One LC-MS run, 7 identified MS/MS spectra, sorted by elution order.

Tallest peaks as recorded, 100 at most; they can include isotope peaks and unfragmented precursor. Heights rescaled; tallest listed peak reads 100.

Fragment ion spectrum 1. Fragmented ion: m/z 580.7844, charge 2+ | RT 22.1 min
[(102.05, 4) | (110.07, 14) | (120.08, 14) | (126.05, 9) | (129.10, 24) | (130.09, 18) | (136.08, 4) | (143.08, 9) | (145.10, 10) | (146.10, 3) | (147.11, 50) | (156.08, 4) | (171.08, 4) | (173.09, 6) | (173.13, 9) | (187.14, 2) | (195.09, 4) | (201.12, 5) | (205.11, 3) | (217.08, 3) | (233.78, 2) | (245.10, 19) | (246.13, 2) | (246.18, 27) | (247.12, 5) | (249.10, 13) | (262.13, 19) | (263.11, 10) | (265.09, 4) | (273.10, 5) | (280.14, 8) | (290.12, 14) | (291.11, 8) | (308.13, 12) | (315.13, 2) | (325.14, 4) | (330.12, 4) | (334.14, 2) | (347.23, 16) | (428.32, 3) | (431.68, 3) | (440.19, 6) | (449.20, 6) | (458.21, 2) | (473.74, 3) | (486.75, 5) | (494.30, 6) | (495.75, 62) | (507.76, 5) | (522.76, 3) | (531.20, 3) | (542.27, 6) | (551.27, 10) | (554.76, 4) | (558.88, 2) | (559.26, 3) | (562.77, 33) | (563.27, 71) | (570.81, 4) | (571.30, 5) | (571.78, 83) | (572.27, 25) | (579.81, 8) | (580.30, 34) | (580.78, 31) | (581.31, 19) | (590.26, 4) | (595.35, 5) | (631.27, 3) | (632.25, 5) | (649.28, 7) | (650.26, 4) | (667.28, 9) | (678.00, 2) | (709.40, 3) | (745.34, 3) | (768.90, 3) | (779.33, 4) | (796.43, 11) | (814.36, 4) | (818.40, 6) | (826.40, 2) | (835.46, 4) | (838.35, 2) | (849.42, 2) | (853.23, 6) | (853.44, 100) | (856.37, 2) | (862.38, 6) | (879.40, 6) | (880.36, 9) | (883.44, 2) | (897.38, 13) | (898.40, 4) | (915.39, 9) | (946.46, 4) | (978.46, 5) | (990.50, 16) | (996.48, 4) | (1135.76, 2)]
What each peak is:
  147.11 y1
  246.18 y2
  347.23 y3
  494.30 y4
  595.35 y5
  796.43 y7
  853.44 y8
  990.50 y9
  495.75 y9^2
  171.08 b1
  308.13 b2
  667.28 b6
  334.14 b6^2
  814.36 b7
  915.39 b8
  129.10 y1-18
  130.09 y1-17
  486.75 y9-18^2
  290.12 b2-18
  291.11 b2-17
  649.28 b6-18
  650.26 b6-17
  325.14 b6-18^2
  897.38 b8-18
  449.20 b8-18^2
  143.08 a1
  280.14 a2
  571.78 parent-18^2
  572.27 parent-17^2
  580.78 parent^2
  173.13 internal TV-28
  195.09 internal HG
  201.12 internal TV
  110.07 immonium H
  120.08 immonium F
Sequence: [+42.0106]-QHGSNTFTVK [high, 99%]
Modifications: acetylation on the N-terminus | Molecular formula: C50H77N15O17 | Precursor mass error: -6.8 ppm | Share of listed intensity explained: 58% | Observed mass: 1159.554 Da

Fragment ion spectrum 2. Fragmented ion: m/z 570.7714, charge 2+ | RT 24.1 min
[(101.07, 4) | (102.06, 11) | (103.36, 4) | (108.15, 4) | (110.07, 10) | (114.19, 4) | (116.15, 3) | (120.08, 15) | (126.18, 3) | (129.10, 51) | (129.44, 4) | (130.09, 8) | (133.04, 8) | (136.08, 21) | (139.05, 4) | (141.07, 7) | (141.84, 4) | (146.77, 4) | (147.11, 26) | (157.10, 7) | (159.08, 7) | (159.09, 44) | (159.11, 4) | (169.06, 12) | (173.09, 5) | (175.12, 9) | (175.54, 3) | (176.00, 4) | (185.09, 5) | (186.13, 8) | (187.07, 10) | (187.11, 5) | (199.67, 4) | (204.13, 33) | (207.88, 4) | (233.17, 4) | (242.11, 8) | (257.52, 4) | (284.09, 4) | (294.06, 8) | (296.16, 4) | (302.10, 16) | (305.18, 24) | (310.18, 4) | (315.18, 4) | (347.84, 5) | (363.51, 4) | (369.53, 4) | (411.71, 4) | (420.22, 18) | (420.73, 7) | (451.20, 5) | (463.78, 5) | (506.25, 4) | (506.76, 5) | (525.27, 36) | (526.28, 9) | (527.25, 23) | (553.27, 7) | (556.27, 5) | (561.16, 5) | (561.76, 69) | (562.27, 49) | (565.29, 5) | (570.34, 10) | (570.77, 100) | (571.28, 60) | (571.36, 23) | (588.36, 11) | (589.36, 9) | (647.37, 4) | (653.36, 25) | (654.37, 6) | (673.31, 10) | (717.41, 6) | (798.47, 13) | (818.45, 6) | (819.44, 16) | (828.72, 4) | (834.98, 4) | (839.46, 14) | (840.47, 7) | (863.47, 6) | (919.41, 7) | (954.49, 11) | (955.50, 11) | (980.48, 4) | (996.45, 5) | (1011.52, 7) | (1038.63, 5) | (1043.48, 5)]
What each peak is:
  147.11 y1
  204.13 y2
  305.18 y3
  525.27 y5
  653.36 y6
  420.22 y7^2
  506.25 y9^2
  187.07 b2
  302.10 b3
  129.10 y1-18
  130.09 y1-17
  186.13 y2-18
  187.11 y2-17
  411.71 y7-17^2
  169.06 b2-18
  284.09 b3-18
  102.06 a1
  159.08 a2
  561.76 parent-18^2
  570.77 parent^2
  315.18 internal WK
  136.08 immonium Y
  159.09 immonium W
  562.27 parent-18^2 isotope
Sequence: [+42.0106]-SGDWKGYTGK [high, 99%]
Modifications: acetylation on the N-terminus | Molecular formula: C51H73N13O17 | Precursor mass error: +3.1 ppm | Share of listed intensity explained: 54% | Observed mass: 1139.528 Da

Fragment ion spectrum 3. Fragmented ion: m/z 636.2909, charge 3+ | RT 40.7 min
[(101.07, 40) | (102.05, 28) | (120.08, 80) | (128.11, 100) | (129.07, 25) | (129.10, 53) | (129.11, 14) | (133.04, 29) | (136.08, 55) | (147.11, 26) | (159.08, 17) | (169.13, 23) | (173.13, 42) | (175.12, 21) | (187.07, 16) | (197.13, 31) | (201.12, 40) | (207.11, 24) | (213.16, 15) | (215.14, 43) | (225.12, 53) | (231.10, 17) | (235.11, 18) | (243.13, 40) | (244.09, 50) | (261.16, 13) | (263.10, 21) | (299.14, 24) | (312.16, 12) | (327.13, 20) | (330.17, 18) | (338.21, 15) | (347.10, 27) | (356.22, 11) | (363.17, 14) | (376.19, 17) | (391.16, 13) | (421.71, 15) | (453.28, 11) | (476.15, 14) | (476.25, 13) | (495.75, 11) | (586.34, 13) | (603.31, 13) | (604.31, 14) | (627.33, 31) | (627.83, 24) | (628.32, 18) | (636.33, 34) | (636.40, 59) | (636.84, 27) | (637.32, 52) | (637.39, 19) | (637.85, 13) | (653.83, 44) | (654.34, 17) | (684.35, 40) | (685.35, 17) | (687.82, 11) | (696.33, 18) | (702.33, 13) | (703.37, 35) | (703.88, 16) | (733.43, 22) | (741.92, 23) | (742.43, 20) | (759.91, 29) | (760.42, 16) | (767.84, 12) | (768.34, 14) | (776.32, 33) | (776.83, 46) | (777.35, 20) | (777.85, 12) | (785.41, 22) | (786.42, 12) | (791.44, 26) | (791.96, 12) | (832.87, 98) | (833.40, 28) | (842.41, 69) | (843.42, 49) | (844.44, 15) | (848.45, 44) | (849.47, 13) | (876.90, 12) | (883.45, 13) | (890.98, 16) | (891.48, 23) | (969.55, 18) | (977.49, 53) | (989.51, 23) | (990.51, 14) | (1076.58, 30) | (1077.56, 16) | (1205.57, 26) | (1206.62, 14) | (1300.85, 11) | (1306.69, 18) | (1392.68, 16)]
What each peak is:
  175.12 y1
  627.33 y5
  684.35 y6
  842.41 y8
  421.71 y8^2
  1205.57 y11
  696.33 y13^2
  776.32 y14^2
  832.87 y15^2
  243.13 b2
  356.22 b3
  225.12 b2-18
  338.21 b3-18
  128.11 a1
  215.14 a2
  347.10 internal C[+57.0215]GE
  363.17 internal FGTG
  476.15 internal C[+57.0215]GEE
  102.05 immonium E
  120.08 immonium F
  133.04 immonium C(cam)
  129.11 a1 isotope
  685.35 y6 isotope
  776.83 y14^2 isotope
  843.42 y8 isotope
Sequence: [+42.0106]-LSLC[+57.0215]GEESFGTGSDHIR [high, 99%]
Modifications: acetylation on the N-terminus and carbamidomethylation on C4 | Molecular formula: C79H123N23O30S | Precursor mass error: -1.0 ppm | Share of listed intensity explained: 35% | Observed mass: 1905.851 Da

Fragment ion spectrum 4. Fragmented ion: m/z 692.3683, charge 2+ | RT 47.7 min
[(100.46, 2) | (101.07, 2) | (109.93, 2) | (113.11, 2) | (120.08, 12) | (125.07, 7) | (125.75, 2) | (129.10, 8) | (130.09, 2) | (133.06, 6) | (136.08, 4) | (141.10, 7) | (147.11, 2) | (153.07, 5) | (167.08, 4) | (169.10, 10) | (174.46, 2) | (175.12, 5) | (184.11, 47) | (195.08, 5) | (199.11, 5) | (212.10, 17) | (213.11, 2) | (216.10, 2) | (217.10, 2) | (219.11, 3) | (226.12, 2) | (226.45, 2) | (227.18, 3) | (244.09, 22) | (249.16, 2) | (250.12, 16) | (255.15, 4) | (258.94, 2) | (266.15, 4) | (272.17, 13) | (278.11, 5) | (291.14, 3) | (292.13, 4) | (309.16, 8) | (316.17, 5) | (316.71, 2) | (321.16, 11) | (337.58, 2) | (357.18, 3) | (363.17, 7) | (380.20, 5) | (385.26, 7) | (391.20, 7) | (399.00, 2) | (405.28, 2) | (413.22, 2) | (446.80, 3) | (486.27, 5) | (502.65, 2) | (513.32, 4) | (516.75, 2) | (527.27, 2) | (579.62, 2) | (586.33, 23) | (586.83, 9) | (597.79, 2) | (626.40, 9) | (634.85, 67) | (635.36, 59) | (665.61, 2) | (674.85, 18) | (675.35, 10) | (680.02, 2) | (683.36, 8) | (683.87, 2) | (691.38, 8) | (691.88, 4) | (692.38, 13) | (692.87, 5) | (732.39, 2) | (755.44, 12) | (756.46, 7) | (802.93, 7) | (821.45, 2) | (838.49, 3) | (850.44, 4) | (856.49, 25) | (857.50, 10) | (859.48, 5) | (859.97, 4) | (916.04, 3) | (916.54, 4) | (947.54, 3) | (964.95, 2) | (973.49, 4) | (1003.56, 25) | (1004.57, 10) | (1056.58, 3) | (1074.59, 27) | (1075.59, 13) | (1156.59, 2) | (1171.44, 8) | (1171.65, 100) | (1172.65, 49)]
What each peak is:
  175.12 y1
  272.17 y2
  385.26 y3
  626.40 y5
  755.44 y6
  856.49 y7
  1003.56 y8
  1074.59 y9
  1171.65 y10
  586.33 y10^2
  634.85 y11^2
  212.10 b2
  309.16 b3
  380.20 b4
  255.15 y2-17
  1056.58 y9-18
  195.08 b2-17
  291.14 b3-18
  292.13 b3-17
  363.17 b4-17
  184.11 a2
  683.36 parent-17^2
  141.10 internal PA-28
  169.10 internal PA
  219.11 internal AF
  266.15 internal PPA
  316.17 internal PAF
  413.22 internal PPAF
  101.07 immonium Q
  120.08 immonium F
  213.11 b2 isotope
  586.83 y10^2 isotope
  635.36 y11^2 isotope
  683.87 parent-17^2 isotope
  857.50 y7 isotope
  1004.57 y8 isotope
  1075.59 y9 isotope
  1172.65 y10 isotope
Sequence: NPPAFTELQLPR picked at isotope +1 [fairly high, 90%]
Modifications: none | Molecular formula: C63H99N17O18 | Share of listed intensity explained: 69% | Observed mass: 1382.722 Da (M+1 peak)

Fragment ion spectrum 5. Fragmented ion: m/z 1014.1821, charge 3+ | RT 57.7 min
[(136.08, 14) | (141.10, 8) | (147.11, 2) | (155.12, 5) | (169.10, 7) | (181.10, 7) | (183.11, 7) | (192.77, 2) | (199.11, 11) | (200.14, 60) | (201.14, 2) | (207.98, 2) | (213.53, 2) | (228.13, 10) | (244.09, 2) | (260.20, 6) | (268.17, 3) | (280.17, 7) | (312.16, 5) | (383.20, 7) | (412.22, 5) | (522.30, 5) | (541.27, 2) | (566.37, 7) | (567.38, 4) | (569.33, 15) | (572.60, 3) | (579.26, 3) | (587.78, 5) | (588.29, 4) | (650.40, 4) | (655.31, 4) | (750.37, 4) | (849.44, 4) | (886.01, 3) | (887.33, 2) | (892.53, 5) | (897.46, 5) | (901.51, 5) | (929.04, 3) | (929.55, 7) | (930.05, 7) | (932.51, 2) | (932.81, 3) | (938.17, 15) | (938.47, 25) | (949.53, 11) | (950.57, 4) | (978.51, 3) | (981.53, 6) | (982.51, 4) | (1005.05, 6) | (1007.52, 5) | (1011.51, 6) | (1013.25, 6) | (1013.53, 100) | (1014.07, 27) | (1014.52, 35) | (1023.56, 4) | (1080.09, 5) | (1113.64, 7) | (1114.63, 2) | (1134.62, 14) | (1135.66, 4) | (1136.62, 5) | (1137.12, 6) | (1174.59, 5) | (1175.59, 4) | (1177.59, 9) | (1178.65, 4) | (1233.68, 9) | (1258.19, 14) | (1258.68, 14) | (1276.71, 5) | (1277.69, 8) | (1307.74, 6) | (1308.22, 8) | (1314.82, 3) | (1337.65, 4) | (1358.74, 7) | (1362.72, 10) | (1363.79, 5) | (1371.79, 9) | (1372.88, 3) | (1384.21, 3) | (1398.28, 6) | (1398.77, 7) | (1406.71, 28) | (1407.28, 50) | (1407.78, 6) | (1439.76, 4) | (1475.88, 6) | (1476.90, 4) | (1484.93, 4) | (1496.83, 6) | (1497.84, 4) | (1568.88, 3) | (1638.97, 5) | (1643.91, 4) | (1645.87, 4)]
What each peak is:
  147.11 y1
  260.20 y2
  522.30 y4
  892.53 y7
  1134.62 y9
  1233.68 y10
  1362.72 y11
  1406.71 y23^2
  228.13 b2
  750.37 b7-18
  978.51 b9-17
  200.14 a2
  412.22 internal PTVN
  136.08 immonium Y
  201.14 a2 isotope
Sequence: NIPTVNENLENYYLEVNQLEKFDIK picked at isotope +1 [fairly high, 90%]
Modifications: none | Molecular formula: C137H211N33O45 | Share of listed intensity explained: 21% | Observed mass: 3039.524 Da (M+1 peak)

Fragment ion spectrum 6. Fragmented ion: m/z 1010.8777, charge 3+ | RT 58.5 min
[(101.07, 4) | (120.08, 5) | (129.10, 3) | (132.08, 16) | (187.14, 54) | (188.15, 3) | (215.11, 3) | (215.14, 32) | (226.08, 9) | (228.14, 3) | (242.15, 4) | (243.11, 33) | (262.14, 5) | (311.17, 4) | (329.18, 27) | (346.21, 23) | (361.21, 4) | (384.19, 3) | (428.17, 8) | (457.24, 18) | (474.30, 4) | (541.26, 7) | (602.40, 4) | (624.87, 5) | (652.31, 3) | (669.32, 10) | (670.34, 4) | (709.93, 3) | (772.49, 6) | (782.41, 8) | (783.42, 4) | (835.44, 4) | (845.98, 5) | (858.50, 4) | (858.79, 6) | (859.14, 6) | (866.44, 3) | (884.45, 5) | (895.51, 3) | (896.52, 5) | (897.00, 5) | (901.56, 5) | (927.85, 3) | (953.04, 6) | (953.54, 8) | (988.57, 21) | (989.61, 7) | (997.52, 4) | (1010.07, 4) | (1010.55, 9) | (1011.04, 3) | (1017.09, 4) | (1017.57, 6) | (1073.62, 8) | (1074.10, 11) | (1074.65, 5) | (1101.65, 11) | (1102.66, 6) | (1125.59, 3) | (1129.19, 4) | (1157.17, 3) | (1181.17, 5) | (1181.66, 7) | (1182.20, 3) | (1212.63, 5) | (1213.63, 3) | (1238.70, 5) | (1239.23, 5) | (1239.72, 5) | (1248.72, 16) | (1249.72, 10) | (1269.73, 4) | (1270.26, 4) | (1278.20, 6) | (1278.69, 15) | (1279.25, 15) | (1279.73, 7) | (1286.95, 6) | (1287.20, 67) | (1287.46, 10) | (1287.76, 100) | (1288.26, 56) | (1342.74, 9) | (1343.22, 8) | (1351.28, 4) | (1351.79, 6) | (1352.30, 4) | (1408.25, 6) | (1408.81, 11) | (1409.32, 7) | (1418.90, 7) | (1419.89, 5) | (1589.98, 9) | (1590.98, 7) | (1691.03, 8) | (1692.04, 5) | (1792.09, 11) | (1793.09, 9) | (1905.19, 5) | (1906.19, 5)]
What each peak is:
  262.14 y2
  361.21 y3
  474.30 y4
  772.49 y7
  988.57 y9
  1101.65 y10
  1248.72 y11
  624.87 y11^2
  709.93 y13^2
  845.98 y16^2
  953.04 y18^2
  1073.62 y20^2
  1181.17 y22^2
  1287.20 y24^2
  1408.25 y26^2
  215.14 b2
  329.18 b3
  457.24 b4
  669.32 b6
  1278.69 b24^2
  129.10 y1-18
  1278.20 y24-18^2
  1342.74 y25-17^2
  311.17 b3-18
  652.31 b6-17
  187.14 a2
  1010.55 parent^3
  215.11 internal NQ-28
  228.14 internal LN
  242.15 internal QL
  243.11 internal NQ
  541.26 internal PDSQL
  101.07 immonium Q
  120.08 immonium F
  188.15 a2 isotope
  953.54 y18^2 isotope
  1102.66 y10 isotope
  1249.72 y11 isotope
Sequence: TLNQPDSQLQLTTGNGLFLSEGLKLVDK picked at isotope +1 [fairly high, 90%]
Modifications: none | Molecular formula: C133H221N35O45 | Share of listed intensity explained: 46% | Observed mass: 3029.611 Da (M+1 peak)

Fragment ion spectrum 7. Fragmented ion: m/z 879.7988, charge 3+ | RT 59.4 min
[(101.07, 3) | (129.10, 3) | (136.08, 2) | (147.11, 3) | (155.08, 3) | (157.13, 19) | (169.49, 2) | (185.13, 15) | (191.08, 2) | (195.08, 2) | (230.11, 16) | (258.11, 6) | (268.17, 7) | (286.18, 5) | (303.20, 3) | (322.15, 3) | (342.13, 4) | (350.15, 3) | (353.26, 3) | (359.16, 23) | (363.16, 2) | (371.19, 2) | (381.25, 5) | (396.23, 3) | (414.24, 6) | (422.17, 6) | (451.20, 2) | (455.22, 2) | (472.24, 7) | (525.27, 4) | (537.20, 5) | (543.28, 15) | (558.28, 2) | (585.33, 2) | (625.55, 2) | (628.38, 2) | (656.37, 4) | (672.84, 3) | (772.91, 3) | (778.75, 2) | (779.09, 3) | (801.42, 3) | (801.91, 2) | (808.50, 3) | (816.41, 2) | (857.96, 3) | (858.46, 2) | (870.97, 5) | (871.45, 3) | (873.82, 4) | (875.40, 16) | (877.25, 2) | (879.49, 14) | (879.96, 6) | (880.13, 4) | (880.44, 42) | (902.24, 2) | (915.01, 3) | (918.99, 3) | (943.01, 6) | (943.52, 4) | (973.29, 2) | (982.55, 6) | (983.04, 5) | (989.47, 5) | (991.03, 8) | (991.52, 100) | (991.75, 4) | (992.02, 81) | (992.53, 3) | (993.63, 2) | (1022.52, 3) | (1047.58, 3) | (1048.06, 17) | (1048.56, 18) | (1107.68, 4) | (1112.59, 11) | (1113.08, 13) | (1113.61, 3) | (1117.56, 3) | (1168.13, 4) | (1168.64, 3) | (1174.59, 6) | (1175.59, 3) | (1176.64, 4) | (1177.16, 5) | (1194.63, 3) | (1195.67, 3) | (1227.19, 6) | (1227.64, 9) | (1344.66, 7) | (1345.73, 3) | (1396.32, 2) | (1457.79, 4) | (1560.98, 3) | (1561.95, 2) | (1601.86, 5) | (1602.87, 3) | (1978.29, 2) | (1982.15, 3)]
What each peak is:
  147.11 y1
  422.17 y3
  537.20 y4
  875.40 y8
  1344.66 y13
  672.84 y13^2
  801.42 y16^2
  857.96 y17^2
  943.01 y19^2
  991.52 y20^2
  1048.06 y21^2
  1112.59 y22^2
  185.13 b2
  286.18 b3
  414.24 b4
  543.28 b5
  656.37 b6
  129.10 y1-18
  268.17 b3-18
  396.23 b4-18
  525.27 b5-18
  157.13 a2
  155.08 internal PG
  230.11 internal TQ
  258.11 internal QE
  359.16 internal TQE
  371.19 internal QEL
  381.25 internal LPGL
  472.24 internal ITQE
  101.07 immonium Q
  801.91 y16^2 isotope
  858.46 y17^2 isotope
  943.52 y19^2 isotope
  992.02 y20^2 isotope
  1048.56 y21^2 isotope
Sequence: AITQELPGLLGSLGLGKNPGALN[+0.9840]C[+57.0215]DK [fairly high, 90%]
Modifications: deamidation on N23 and carbamidomethylation on C24 | Molecular formula: C114H193N31O38S | Precursor mass error: -3.7 ppm | Share of listed intensity explained: 61% | Observed mass: 2636.375 Da

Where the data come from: Organism: Homo sapiens. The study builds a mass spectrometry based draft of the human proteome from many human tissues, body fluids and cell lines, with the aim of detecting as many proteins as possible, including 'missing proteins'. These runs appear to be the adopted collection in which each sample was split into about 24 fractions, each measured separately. The protease used was trypsin. The spectra were recorded with HCD fragmentation.